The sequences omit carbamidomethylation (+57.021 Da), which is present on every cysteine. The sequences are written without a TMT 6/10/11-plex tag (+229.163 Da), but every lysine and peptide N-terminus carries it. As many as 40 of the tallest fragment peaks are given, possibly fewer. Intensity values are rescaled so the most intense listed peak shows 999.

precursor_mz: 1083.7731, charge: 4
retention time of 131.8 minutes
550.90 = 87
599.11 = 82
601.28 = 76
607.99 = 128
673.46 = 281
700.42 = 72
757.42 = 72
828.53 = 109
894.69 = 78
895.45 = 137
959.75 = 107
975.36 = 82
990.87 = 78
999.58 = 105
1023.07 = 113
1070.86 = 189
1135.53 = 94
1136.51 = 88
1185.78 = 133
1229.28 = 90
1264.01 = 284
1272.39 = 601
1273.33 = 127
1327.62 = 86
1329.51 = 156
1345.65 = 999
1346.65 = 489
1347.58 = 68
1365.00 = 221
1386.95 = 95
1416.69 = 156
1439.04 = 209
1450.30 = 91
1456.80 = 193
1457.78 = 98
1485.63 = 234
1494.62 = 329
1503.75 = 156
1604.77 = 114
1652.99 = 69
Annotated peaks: 601.28 [y4], 975.36 [y7 +CTL], 1135.53 [y8 +C], 1345.65 [y10 +PL], 673.46 [y10(2+)], 1416.69 [y11 +A], 1503.75 [y12 +S], 1604.77 [y13 +T], 1272.39 [y23(2+)], 1439.04 [y26(2+) +PVH], 959.75 [y26(3+)], 700.42 [b5], 757.42 [b6 +G], 828.53 [b7 +A], 999.58 [b9 +GN], 550.90 [b10(2+) +T], 607.99 [b12(2+) +GG], 1456.80 [b14 +LE], 1652.99 [b16 +PV], 1023.07 [b20(2+)], 1185.78 [b23(2+) +LPD], 1229.28 [b24(2+) +S], 1329.51 [b26(2+) +SL], 1365.00 [b27(2+) +A], 1494.62 [b30(2+) +TSA], 1386.95 [b39(3+)], 1070.86 [b21-H2O(2+)], 1327.62 [y10-H2O or b13], 1346.65 [y10 13C], 1457.78 [b14 13C]
Call: EVGGQGAGNTGGLEPVHPASLPDSSLATSAPLCCTLCHER (0.99)
Calculated monoisotopic mass: 4331.0572 Da; Share of listed intensity explained: 82%; Bonds covered: 21 of 39; Order not shown by the fragments: E1-Q5, G8-N9, L13-E14, P15-V16, P18-S20, L21-D23, S25-L26, P31-L32, C34-L36, C37-E39

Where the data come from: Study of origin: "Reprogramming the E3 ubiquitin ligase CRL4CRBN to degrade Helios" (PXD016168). The sample comes from Homo sapiens. Urea lysis, reduction/alkylation, methanol/chloroform precipitation, LysC/trypsin digestion, TMT 11-plex labelling, high-pH reversed-phase fractionation into 24 pooled fractions; nanoLC 190 min gradient on Orbitrap Fusion Lumos. Sample conditions: run type: fraction series; strain: Jurkat; material: cells; health: T-cell acute lymphoblastic leukemia cell line; time: 4 hours; tmt channels: vehicle (DMSO) x3, ALV1 1 µM, ALV2 1 µM; fraction: 24. Digestion enzyme: trypsin. Instrument = Orbitrap Fusion Lumos; fragmentation = CID. Fragments were measured at unit resolution, so match them within 0.5 m/z.